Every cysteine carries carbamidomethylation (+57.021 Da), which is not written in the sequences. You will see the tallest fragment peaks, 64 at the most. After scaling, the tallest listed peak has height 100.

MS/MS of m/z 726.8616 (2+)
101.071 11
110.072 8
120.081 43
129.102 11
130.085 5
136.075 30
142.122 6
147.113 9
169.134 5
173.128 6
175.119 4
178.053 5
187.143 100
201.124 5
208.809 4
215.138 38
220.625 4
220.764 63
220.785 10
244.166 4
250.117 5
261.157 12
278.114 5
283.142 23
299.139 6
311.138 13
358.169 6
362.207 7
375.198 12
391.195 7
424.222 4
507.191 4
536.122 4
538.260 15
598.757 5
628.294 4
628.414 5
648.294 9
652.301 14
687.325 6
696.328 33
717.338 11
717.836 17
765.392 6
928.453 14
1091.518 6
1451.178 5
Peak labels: {"y1 +K": 147.11, "y2 +N": 261.16, "y3 +N": 375.20, "y4 +Y": 538.26, "y5 +N": 652.30, "y6 +L": 765.39, "y7 +Y": 928.45, "y8 +Y": 1091.52, "b2 +TI": 215.14, "b3 +F": 362.21, "y1-H2O": 129.10, "y1-NH3": 130.09, "y3-NH3": 358.17, "a2": 187.14, "internal-NY-CO": 250.12, "internal-NY": 278.11, "internal-FY-CO": 283.14, "internal-FY": 311.14, "internal-YLN": 391.20, "internal-IFY": 424.22, "immonium F": 120.08, "immonium Y": 136.08}
Best candidate: TIFYYLNYNNK - 99%
PTMs: none
Mass error: +0.1 ppm
Matched intensity: 61%
Bond coverage: 9 of 10
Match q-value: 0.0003
Source protein: Uncharacterized protein (PF3D7_0922800, C0H552)
Residues: 2708-2718
Species: Plasmodium falciparum
Observed mass: 1451.709 Da
Order not shown by the fragments: T1-I2

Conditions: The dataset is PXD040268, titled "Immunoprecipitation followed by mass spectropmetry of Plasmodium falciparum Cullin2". The material is from Plasmodium falciparum 3D7. The study identifies interaction partners of Plasmodium falciparum Cullin-2 by anti-HA immunoprecipitation and mass spectrometry. Parasites expressing HA-tagged Cullin-2 (cDDHA knock-in, kept on trimethoprim) were compared with wild-type parasite control immunoprecipitates in three experiments. The sample: material: asexual blood-stage parasites (saponin-isolated); genotype: PfCullin-2-cDDHA knock-in (HA-tagged); treatment: bait PfCullin-2-HA; extract: anti-HA immunoprecipitate. Protein cleavage by trypsin. Acquisition: HCD on Q Exactive HF.